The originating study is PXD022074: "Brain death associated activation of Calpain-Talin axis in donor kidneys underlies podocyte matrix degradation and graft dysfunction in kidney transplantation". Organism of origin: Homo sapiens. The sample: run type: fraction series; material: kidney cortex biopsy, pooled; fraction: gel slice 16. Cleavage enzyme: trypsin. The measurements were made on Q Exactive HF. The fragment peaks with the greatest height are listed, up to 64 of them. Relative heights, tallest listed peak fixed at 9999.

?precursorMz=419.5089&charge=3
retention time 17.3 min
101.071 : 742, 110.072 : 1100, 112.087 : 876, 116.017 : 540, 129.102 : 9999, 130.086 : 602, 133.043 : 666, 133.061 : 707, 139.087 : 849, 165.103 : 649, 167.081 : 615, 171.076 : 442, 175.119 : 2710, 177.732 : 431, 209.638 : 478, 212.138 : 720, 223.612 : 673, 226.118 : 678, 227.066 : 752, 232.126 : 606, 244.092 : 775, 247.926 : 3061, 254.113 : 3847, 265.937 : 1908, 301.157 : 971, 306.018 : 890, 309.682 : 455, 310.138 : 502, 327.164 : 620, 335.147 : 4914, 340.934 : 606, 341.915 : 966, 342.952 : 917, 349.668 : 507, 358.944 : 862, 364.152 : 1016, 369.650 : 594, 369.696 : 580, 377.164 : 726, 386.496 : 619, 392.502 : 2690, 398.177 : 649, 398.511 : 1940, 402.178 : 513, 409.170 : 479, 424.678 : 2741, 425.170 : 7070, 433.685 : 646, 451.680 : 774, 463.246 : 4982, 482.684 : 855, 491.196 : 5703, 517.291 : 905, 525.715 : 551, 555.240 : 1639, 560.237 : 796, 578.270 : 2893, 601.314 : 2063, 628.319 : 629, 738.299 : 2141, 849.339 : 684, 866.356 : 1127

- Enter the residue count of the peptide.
  9 amino acid residues.

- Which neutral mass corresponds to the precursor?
  1255.505 Da. Working: subtract the proton mass 1.00728 from the m/z, then multiply by 3.

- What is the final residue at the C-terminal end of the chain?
  That is arginine (R).

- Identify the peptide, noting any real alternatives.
  - M[Oxidation]KDQC[Carbamidomethyl]DKC[Carbamidomethyl]R [high]

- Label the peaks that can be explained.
  101.071 (Q immonium); 112.087 (R-NH3 immonium); 133.043 (C(cam) immonium); 175.119 (y1); 212.138 (b2-CH4SO); 223.612 (y3-NH3²⁺); 232.126 (y3²⁺); 244.092 (int DQ); 327.164 (b3-CH4SO); 335.147 (y2); 369.650 (y5²⁺); 398.177 (prec-CH4SO³⁺); 424.678 (y6-H2O²⁺); 425.170 (y6-NH3²⁺); 433.685 (y6²⁺); 463.246 (y3); 482.684 (y7-NH3²⁺); 491.196 (y7²⁺); 555.240 (y8²⁺); 578.270 (y4); 738.299 (y5); 849.339 (y6-NH3); 866.356 (y6)

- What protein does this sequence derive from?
  Clusterin (CLU, P10909), residues 298 to 306.

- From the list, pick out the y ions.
  y1, y2, y3, y4, y5, y6, y7 and y8.

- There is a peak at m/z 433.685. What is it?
  m/z 433.685 is due to y6²⁺, that is, the last 6 residues (QCDKCR), charge 2+.

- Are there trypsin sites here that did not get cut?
  Count: 2. Location: after K2 and K7.